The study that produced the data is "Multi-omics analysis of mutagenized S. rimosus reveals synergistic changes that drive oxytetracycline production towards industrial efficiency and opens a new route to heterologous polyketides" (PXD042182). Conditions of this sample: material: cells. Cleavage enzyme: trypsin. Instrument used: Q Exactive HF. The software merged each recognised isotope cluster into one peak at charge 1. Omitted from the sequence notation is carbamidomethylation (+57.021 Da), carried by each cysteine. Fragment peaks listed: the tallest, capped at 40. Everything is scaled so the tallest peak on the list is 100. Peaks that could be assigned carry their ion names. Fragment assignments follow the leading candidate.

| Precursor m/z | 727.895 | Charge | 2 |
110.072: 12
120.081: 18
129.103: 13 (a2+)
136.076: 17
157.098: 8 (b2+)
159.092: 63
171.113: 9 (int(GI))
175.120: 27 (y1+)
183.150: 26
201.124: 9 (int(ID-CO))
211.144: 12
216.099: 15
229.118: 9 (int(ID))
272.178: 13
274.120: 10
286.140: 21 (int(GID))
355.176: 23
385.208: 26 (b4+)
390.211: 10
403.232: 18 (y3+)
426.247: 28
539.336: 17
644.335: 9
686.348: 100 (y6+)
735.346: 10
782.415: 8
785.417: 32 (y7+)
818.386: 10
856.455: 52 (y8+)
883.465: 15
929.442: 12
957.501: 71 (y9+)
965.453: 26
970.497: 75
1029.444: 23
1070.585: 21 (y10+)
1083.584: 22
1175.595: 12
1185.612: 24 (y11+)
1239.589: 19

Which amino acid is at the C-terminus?
R, that is, arginine.

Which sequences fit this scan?
VGIDLTAVPADVER (almost certain, 99%)

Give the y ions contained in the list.
y1, y3, y6, y7, y8, y9, y10 and y11.

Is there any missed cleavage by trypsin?
Missed cleavages: none.

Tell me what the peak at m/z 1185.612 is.
At m/z 1185.612: y11+, corresponding to the last 11 residues (DLTAVPADVER), charge 1+.